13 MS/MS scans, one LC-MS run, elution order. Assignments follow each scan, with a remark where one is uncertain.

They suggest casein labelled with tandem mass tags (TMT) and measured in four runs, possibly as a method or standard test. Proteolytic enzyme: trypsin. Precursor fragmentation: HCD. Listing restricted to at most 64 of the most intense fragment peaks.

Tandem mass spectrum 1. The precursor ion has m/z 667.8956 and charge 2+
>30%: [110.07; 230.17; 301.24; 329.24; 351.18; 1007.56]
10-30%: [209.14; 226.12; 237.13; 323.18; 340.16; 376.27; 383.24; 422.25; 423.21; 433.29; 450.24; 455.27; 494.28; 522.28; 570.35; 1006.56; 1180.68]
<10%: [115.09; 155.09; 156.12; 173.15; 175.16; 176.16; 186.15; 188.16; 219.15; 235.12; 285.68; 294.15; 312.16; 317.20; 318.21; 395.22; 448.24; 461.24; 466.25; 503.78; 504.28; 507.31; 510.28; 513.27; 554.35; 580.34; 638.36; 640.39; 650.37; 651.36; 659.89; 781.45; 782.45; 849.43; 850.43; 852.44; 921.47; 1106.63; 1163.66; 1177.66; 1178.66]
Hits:
* [TMT6plex]-VPQNPHGK[TMT6plex] [0.95]
Marked peaks:
376.27 → y1 +K[TMT6plex]
433.29 → y2 +G
570.35 → y3 +H
781.45 → y5 +NP
1006.56 → y7 +PQ
503.78 → y7++
329.24 → b1 +[TMT6plex]-V
554.35 → b3 +PQ
650.37 → b4-H2O
651.36 → b4-NH3
301.24 → a1
340.16 → int. PQN
110.07 → imm H
230.17 → tag ion

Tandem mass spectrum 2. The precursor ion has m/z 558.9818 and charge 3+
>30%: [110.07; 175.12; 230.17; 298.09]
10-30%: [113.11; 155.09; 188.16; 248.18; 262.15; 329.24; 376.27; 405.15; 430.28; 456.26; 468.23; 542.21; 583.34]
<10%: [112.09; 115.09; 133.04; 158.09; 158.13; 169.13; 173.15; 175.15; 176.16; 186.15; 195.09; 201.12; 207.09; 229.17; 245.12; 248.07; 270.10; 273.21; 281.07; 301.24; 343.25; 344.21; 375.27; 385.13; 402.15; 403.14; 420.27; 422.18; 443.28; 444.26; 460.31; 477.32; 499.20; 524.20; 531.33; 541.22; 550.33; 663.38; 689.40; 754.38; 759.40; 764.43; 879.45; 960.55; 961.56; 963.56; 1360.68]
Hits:
* [TMT6plex]-VDRPVDTGETK[TMT6plex] [0.90]
Marked peaks:
376.27 → y1 +K[TMT6plex]
477.32 → y2 +T
663.38 → y4 +GE
764.43 → y5 +T
879.45 → y6 +D
329.24 → b1 +[TMT6plex]-V
444.26 → b2 +D
456.26 → b6++
583.34 → b3-NH3
301.24 → a1
112.09 → imm R-NH3
230.17 → tag ion

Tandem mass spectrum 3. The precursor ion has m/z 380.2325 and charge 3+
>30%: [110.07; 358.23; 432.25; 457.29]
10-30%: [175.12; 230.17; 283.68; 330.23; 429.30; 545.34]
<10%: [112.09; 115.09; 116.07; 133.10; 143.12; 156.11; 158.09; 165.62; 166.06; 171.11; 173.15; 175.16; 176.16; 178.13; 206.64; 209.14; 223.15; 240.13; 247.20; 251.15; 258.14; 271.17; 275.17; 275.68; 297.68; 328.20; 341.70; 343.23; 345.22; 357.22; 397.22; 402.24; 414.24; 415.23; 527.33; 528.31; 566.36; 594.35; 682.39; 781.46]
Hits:
* [TMT6plex]-QVHISGIR [0.99]
Marked peaks:
175.12 → y1 +R
345.22 → y3 +GI
432.25 → y4 +S
545.34 → y5 +I
682.39 → y6 +H
341.70 → y6++
781.46 → y7 +V
358.23 → b1 +[TMT6plex]-Q
457.29 → b2 +V
594.35 → b3 +H
297.68 → b3++
158.09 → y1-NH3
271.17 → y2-NH3
328.20 → y3-NH3
414.24 → y4-H2O
415.23 → y4-NH3
527.33 → y5-H2O
528.31 → y5-NH3
330.23 → a1
429.30 → a2
566.36 → a3
143.12 → int. GI-CO
171.11 → int. GI
223.15 → int. HI-CO
240.13 → int. ISG-H2O
251.15 → int. HI
258.14 → int. ISG
110.07 → imm H
112.09 → imm R-NH3
230.17 → tag ion

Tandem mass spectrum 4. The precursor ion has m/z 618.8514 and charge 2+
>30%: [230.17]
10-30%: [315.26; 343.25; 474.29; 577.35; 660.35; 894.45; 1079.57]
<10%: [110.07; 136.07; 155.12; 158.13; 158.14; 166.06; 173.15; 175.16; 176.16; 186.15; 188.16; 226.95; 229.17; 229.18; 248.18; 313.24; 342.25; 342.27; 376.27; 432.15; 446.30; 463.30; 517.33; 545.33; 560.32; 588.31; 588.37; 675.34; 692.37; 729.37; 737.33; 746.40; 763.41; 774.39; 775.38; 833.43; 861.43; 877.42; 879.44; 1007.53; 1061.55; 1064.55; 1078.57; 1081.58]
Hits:
* [TMT6plex]-IMADNSK[TMT6plex] [0.99]
Marked peaks:
376.27 → y1 +K[TMT6plex]
463.30 → y2 +S
577.35 → y3 +N
692.37 → y4 +D
763.41 → y5 +A
894.45 → y6 +M
343.25 → b1 +[TMT6plex]-I
474.29 → b2 +M
545.33 → b3 +A
660.35 → b4 +D
774.39 → b5 +N
861.43 → b6 +S
560.32 → y3-NH3
675.34 → y4-NH3
877.42 → y6-NH3
315.26 → a1
446.30 → a2
517.33 → a3
746.40 → a5
833.43 → a6
432.15 → int. MADN
230.17 → tag ion

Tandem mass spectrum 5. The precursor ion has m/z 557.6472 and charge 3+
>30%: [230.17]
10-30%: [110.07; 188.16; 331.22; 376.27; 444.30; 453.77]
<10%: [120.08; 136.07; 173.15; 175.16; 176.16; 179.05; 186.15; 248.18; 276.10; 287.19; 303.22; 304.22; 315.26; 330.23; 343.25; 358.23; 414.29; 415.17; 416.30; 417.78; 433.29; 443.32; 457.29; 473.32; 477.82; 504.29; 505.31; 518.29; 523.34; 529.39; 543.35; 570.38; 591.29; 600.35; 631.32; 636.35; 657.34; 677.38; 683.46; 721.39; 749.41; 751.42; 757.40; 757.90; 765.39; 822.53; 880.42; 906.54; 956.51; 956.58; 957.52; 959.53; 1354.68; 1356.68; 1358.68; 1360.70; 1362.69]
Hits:
* [TMT6plex]-GK[TMT6plex]FDEMEK[TMT6plex] [0.90]
Marked peaks:
376.27 → y1 +K[TMT6plex]
505.31 → y2 +E
636.35 → y3 +M
765.39 → y4 +E
880.42 → y5 +D
287.19 → b1 +[TMT6plex]-G
906.54 → b4 +K[TMT6plex]FD
453.77 → b4++
518.29 → b5++ +E
120.08 → imm F
230.17 → tag ion

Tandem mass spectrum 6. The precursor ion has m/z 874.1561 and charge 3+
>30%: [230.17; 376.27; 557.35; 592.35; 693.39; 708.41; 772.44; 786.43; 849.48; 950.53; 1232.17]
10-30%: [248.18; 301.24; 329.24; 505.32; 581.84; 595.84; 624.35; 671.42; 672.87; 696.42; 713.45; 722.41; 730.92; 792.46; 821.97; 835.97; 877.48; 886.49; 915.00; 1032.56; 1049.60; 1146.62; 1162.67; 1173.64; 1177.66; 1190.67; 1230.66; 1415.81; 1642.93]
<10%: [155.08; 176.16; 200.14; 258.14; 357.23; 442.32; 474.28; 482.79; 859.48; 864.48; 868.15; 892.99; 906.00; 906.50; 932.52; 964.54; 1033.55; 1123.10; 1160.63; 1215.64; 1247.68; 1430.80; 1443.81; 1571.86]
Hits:
* [TMT6plex]-VLDRPGPPEGPVQVTGVTSEK[TMT6plex] [0.99]
Marked peaks:
376.27 → y1 +K[TMT6plex]
505.32 → y2 +E
592.35 → y3 +S
693.39 → y4 +T
792.46 → y5 +V
849.48 → y6 +G
950.53 → y7 +T
1049.60 → y8 +V
1177.66 → y9 +Q
1430.80 → y12 +GPV
877.48 → y15++ +PPE
1032.56 → y18++ +RPG
1146.62 → y20++ +LD
329.24 → b1 +[TMT6plex]-V
442.32 → b2 +L
557.35 → b3 +D
713.45 → b4 +R
357.23 → b4++
482.79 → b7++ +PGP
1190.67 → b9 +PE
595.84 → b9++
1247.68 → b10 +G
624.35 → b10++
672.87 → b11++ +P
1443.81 → b12 +V
722.41 → b12++
1571.86 → b13 +Q
786.43 → b13++
835.97 → b14++ +V
886.49 → b15++ +T
915.00 → b16++ +G
964.54 → b17++ +V
1123.10 → b20++ +TSE
932.52 → y7-H2O
1160.63 → y9-NH3
696.42 → b4-NH3
474.28 → b7-NH3++
1173.64 → b9-NH3
1230.66 → b10-NH3
301.24 → a1
1162.67 → a9
1415.81 → a12
868.15 → precursor-H2O+++
155.08 → int. PG
258.14 → int. VTG
230.17 → tag ion

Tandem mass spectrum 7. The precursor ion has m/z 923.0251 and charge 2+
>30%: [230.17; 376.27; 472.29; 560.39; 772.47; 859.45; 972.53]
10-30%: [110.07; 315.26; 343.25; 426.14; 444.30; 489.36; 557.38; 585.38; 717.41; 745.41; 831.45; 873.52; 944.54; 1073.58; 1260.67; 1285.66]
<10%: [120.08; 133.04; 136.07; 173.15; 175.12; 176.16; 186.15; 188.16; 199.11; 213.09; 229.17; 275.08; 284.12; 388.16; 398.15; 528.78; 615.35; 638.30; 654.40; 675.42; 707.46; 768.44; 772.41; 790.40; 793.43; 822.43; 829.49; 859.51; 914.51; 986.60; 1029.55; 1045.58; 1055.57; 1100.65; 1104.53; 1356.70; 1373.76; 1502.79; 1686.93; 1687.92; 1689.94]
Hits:
* [TMT6plex]-LEIC[Carbamidomethyl]NLTPDALK[TMT6plex] [0.99]
Marked peaks:
376.27 → y1 +K[TMT6plex]
489.36 → y2 +L
560.39 → y3 +A
675.42 → y4 +D
772.47 → y5 +P
873.52 → y6 +T
986.60 → y7 +L
1100.65 → y8 +N
1260.67 → y9 +C[Carbamidomethyl]
1373.76 → y10 +I
1502.79 → y11 +E
343.25 → b1 +[TMT6plex]-L
472.29 → b2 +E
585.38 → b3 +I
745.41 → b4 +C[Carbamidomethyl]
859.45 → b5 +N
972.53 → b6 +L
1073.58 → b7 +T
1285.66 → b9 +PD
1356.70 → b10 +A
1055.57 → b7-H2O
315.26 → a1
444.30 → a2
557.38 → a3
717.41 → a4
831.45 → a5
944.54 → a6
1045.58 → a7
914.51 → precursor-NH3++
199.11 → int. TP
213.09 → int. PD
275.08 → int. C[Carbamidomethyl]N
284.12 → int. PDA
388.16 → int. IC[Carbamidomethyl]N
133.04 → imm C(cam)
230.17 → tag ion

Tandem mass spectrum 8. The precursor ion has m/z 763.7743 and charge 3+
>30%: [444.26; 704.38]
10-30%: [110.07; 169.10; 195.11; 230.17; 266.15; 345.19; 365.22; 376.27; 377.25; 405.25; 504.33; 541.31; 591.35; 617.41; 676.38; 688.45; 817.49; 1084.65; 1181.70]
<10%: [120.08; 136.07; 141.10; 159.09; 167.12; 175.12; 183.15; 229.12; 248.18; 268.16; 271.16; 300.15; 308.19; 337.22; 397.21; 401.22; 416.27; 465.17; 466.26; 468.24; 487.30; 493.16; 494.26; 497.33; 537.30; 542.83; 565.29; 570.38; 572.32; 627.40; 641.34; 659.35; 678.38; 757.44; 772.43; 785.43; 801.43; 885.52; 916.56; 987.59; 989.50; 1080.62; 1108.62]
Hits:
* [TMT6plex]-DVPYPPPLPPAVEAIQK[TMT6plex] [0.99]
Marked peaks:
376.27 → y1 +K[TMT6plex]
504.33 → y2 +Q
617.41 → y3 +I
688.45 → y4 +A
817.49 → y5 +E
916.56 → y6 +V
987.59 → y7 +A
1084.65 → y8 +P
542.83 → y8++
1181.70 → y9 +P
591.35 → y9++
345.19 → b1 +[TMT6plex]-D
444.26 → b2 +V
541.31 → b3 +P
704.38 → b4 +Y
801.43 → b5 +P
1108.62 → b8 +PPL
487.30 → y2-NH3
416.27 → a2
676.38 → a4
1080.62 → a8
141.10 → int. PA-CO
167.12 → int. PP-CO
169.10 → int. PA
195.11 → int. PP
229.12 → int. VE
266.15 → int. PPA
268.16 → int. PAV
300.15 → int. AVE
308.19 → int. PPL
365.22 → int. PPAV
397.21 → int. PAVE
405.25 → int. PPPL
468.24 → int. PAVEA
494.26 → int. PPAVE
565.29 → int. PPAVEA
136.07 → imm Y
230.17 → tag ion

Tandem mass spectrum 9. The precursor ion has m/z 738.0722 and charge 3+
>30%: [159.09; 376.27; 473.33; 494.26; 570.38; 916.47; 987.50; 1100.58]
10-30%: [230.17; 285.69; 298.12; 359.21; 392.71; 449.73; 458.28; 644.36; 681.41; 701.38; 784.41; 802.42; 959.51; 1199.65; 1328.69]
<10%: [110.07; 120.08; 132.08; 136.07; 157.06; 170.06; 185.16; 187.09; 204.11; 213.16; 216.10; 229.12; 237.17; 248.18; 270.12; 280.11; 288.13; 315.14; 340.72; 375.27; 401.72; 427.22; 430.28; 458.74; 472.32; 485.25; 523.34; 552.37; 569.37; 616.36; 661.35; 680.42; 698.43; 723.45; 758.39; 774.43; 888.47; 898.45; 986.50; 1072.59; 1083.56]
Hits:
* [TMT6plex]-EVWGTNALVEWQPPK[TMT6plex] [0.99]
Marked peaks:
376.27 → y1 +K[TMT6plex]
473.33 → y2 +P
237.17 → y2++
570.38 → y3 +P
285.69 → y3++
698.43 → y4 +Q
359.21 → b1 +[TMT6plex]-E
458.28 → b2 +V
644.36 → b3 +W
701.38 → b4 +G
802.42 → b5 +T
916.47 → b6 +N
987.50 → b7 +A
1100.58 → b8 +L
1199.65 → b9 +V
1328.69 → b10 +E
552.37 → y3-H2O
680.42 → y4-H2O
681.41 → y4-NH3
784.41 → b5-H2O
898.45 → b6-H2O
1083.56 → b8-NH3
430.28 → a2
616.36 → a3
774.43 → a5
888.47 → a6
959.51 → a7
1072.59 → a8
185.16 → int. LV-CO
213.16 → int. LV
216.10 → int. TN
229.12 → int. VE
315.14 → int. WQ
159.09 → imm W
230.17 → tag ion

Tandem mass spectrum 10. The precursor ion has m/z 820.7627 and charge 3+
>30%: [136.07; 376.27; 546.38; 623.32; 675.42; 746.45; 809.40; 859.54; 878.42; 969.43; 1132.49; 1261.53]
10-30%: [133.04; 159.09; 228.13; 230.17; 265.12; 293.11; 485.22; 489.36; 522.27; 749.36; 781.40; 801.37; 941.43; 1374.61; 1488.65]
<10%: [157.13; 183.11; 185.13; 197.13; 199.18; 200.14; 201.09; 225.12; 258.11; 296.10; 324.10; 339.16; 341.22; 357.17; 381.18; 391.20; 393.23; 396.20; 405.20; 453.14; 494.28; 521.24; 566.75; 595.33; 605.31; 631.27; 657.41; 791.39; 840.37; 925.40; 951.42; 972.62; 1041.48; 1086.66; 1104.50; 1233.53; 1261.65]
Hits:
* [TMT6plex]-YETWC[Carbamidomethyl]YELNLIAEGLK[TMT6plex] [0.99]
Marked peaks:
376.27 → y1 +K[TMT6plex]
489.36 → y2 +L
546.38 → y3 +G
675.42 → y4 +E
746.45 → y5 +A
859.54 → y6 +I
972.62 → y7 +L
1086.66 → y8 +N
393.23 → b1 +[TMT6plex]-Y
522.27 → b2 +E
623.32 → b3 +T
809.40 → b4 +W
969.43 → b5 +C[Carbamidomethyl]
1132.49 → b6 +Y
1261.53 → b7 +E
1374.61 → b8 +L
1488.65 → b9 +N
657.41 → y4-H2O
605.31 → b3-H2O
791.39 → b4-H2O
951.42 → b5-H2O
494.28 → a2
595.33 → a3
781.40 → a4
941.43 → a5
1104.50 → a6
157.13 → int. IA-CO
185.13 → int. IA
200.14 → int. LN-CO
201.09 → int. AE
228.13 → int. LN
258.11 → int. AEG
265.12 → int. YE-CO
293.11 → int. YE
296.10 → int. C[Carbamidomethyl]Y-CO
324.10 → int. C[Carbamidomethyl]Y
339.16 → int. ELN-H2O
341.22 → int. LNL
357.17 → int. ELN
453.14 → int. C[Carbamidomethyl]YE
133.04 → imm C(cam)
136.07 → imm Y
159.09 → imm W
230.17 → tag ion

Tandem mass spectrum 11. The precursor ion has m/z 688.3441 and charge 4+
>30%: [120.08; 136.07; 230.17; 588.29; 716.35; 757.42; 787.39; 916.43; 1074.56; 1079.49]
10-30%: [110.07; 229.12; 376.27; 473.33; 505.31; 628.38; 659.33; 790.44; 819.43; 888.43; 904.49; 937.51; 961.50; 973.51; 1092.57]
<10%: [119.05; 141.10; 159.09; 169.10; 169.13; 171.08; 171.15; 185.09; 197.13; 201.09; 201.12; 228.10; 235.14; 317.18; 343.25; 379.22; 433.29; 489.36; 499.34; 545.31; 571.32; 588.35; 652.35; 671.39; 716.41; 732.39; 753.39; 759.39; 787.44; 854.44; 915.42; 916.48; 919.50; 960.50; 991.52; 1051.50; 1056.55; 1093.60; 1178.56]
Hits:
* [TMT6plex]-ENDQATYFSSVFLQTPEGMK[TMT6plex] [0.90]
Marked peaks:
376.27 → y1 +K[TMT6plex]
790.44 → y5
588.29 → b3 +[TMT6plex]-END
716.35 → b4 +Q
787.39 → b5 +A
888.43 → b6 +T
1051.50 → b7 +Y
973.51 → y15-H2O++
759.39 → a5
120.08 → imm F
136.07 → imm Y

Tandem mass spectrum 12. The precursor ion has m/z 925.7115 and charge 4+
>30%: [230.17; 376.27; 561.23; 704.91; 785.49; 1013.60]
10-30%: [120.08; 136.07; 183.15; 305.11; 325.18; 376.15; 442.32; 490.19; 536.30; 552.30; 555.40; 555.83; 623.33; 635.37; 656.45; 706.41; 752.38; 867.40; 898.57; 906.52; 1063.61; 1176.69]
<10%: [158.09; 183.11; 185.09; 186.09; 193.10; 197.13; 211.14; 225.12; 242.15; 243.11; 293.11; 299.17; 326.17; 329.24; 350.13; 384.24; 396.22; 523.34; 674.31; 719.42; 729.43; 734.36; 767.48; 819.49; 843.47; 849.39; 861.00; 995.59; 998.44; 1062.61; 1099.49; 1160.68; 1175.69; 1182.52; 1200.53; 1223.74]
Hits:
* [TMT6plex]-VIITEIDPINALQAAMEGYEVTTM[Oxidation]DEAC[Carbamidomethyl]K[TMT6plex] [0.90]
Marked peaks:
376.27 → y1 +K[TMT6plex]
536.30 → y2 +C[Carbamidomethyl]
998.44 → y6
1099.49 → y7 +T
1200.53 → y8 +T
329.24 → b1 +[TMT6plex]-V
442.32 → b2 +I
555.40 → b3 +I
656.45 → b4 +T
785.49 → b5 +E
898.57 → b6 +I
1013.60 → b7 +D
1223.74 → b9 +PI
1182.52 → y8-H2O
767.48 → b5-H2O
995.59 → b7-H2O
158.09 → int. NA-CO
183.15 → int. PI-CO
186.09 → int. NA
211.14 → int. PI
242.15 → int. LQ
293.11 → int. YE
299.17 → int. INA
325.18 → int. PIN
326.17 → int. IDP
350.13 → int. EGY
396.22 → int. PINA
136.07 → imm Y
230.17 → tag ion

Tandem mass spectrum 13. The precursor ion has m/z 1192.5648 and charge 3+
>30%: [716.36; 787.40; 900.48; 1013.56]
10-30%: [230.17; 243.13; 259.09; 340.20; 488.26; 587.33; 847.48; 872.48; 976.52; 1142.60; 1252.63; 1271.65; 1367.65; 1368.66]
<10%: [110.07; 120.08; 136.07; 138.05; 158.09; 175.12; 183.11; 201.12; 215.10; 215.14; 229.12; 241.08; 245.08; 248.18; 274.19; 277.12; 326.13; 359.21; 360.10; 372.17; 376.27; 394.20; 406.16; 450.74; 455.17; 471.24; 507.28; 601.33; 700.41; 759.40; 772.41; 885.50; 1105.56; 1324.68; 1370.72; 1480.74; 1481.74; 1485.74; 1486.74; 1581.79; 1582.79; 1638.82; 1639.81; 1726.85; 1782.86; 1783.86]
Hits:
* [TMT6plex]-EELDAIIEEVDEDGSGTIDFEEFLVM[Oxidation]MVR [0.55]
* [TMT6plex]-EELDAIIEEVDEDGSGTIDFEEFLVMM[Oxidation]VR [0.30]
Marked peaks (best match):
175.12 → y1 +R
274.19 → y2 +V
359.21 → b1 +[TMT6plex]-E
601.33 → b3 +EL
716.36 → b4 +D
787.40 → b5 +A
900.48 → b6 +I
1013.56 → b7 +I
1142.60 → b8 +E
1271.65 → b9 +E
1370.72 → b10 +V
1485.74 → b11 +D
158.09 → y1-NH3
488.26 → y4-CH4SO
587.33 → y5-CH4SO
700.41 → y6-CH4SO
847.48 → y7-CH4SO
976.52 → y8-CH4SO
1105.56 → y9-CH4SO
1252.63 → y10-CH4SO
1367.65 → y11-CH4SO
1480.74 → y12-CH4SO
1581.79 → y13-CH4SO
1638.82 → y14-CH4SO
1782.86 → y16-CH4SO
759.40 → a5
872.48 → a6
201.12 → int. LD-CO
215.10 → int. VD
215.14 → int. TI
229.12 → int. LD
241.08 → int. EE-H2O
243.13 → int. EL
245.08 → int. DE
259.09 → int. EE
277.12 → int. FE
360.10 → int. DED
372.17 → int. IEE
406.16 → int. FEE
120.08 → imm F
230.17 → tag ion
1368.66 → y11-CH4SO 13C
1481.74 → y12-CH4SO 13C
1486.74 → b11 13C
1582.79 → y13-CH4SO 13C
1639.81 → y14-CH4SO 13C
1783.86 → y16-CH4SO 13C